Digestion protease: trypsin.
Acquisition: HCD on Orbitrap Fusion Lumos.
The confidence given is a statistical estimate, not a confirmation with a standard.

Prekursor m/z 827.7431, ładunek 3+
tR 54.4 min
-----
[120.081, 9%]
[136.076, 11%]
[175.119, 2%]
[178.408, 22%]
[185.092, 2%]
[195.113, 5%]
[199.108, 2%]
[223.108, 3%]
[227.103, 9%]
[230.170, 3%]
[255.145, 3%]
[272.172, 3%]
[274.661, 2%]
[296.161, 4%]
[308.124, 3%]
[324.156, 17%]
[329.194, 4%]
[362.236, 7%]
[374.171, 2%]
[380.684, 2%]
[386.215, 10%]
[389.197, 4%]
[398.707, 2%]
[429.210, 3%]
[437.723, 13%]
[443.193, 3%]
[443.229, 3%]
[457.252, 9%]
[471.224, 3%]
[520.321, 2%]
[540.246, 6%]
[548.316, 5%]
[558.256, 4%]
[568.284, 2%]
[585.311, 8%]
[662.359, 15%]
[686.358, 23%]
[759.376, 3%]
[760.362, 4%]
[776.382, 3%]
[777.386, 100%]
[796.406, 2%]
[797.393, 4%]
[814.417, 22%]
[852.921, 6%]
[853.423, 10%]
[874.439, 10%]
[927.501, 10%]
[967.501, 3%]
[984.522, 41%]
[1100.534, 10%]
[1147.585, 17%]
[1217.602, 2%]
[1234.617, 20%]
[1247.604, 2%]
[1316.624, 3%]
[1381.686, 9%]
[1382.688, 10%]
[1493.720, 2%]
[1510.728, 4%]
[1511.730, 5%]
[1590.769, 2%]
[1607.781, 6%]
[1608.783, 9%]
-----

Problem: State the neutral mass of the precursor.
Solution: The m/z less the proton mass (1.00728), all multiplied by 3, is 2480.207 Da.

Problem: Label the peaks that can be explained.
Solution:
* 175.119 = y1
* 272.172 = y2
* 329.194 = y3
* 386.215 = y4
* 457.252 = y5
* 585.311 = y6
* 686.358 = y7
* 814.417 = y8
* 927.501 = y9
* 984.522 = y10
* 1147.585 = y11
* 1234.617 = y12
* 1381.686 = y13
* 1510.728 = y14
* 1607.781 = y15
* 852.921 = y16++
* 362.236 = b1
* 548.316 = b2
* 662.359 = b3
* 777.386 = b4
* 874.439 = b5
* 1100.534 = b7
* 1247.604 = b8
* 255.145 = y2-NH3
* 568.284 = y6-NH3
* 796.406 = y8-H2O
* 797.393 = y8-NH3
* 398.707 = y8-H2O++
* 967.501 = y10-NH3
* 1217.602 = y12-NH3
* 1590.769 = y15-NH3
* 759.376 = b4-H2O
* 760.362 = b4-NH3
* 1316.624 = b9-H2O
* 520.321 = a2
* 195.113 = int PP
* 199.108 = int PQ[Deamidated]-CO
* 227.103 = int PQ[Deamidated]
* 308.124 = int SYG
* 324.156 = int PPQ[Deamidated]
* 374.171 = int PQ[Deamidated]F
* 429.210 = int QTQA
* 471.224 = int PPQ[Deamidated]F
* 558.256 = int PPQ[Deamidated]FS
* 120.081 = immonium F
* 136.076 = immonium Y
* 853.423 = y16++ isotope
* 1382.688 = y13 isotope
* 1511.730 = y14 isotope
* 1608.783 = y15 isotope

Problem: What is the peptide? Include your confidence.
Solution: [TMTpro]-GWNDPPQ[Deamidated]FSYGLQTQAGGPR
How sure: 0.99

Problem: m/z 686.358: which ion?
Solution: The annotation at m/z 686.358 is y7, which stands for the last 7 residues (TQAGGPR), charge 1+.